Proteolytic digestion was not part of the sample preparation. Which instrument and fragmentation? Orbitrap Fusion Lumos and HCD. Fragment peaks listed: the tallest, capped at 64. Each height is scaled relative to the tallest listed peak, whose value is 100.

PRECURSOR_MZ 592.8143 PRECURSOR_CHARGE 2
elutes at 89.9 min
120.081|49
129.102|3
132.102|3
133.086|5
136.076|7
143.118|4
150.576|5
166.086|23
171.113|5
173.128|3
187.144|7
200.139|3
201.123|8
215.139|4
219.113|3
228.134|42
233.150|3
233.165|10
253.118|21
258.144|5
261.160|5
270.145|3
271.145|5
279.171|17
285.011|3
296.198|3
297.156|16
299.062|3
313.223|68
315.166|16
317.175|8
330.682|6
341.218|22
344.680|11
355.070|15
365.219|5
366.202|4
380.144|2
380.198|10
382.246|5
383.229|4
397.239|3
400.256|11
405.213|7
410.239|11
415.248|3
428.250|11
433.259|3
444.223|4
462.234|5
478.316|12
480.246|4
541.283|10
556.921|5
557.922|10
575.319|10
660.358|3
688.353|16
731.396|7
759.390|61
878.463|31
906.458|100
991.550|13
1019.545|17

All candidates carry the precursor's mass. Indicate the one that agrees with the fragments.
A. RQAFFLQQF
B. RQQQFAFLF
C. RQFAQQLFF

B = RQQQFAFLF. Matching b and y ions: 2 for A, 10 for B and 4 for C.

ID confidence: 0.99
Matched peaks: 906.458 b7, 759.390 b6, 120.081 F immonium, 878.463 a7, 166.086 y1, 1019.545 b8, 279.171 y2, 688.353 b5, 991.550 a8, 344.680 b5 2+, 380.198 b6 2+, 541.283 b4, 731.396 a6, 261.160 y2-H2O, 271.145 b4 2+, 660.358 a5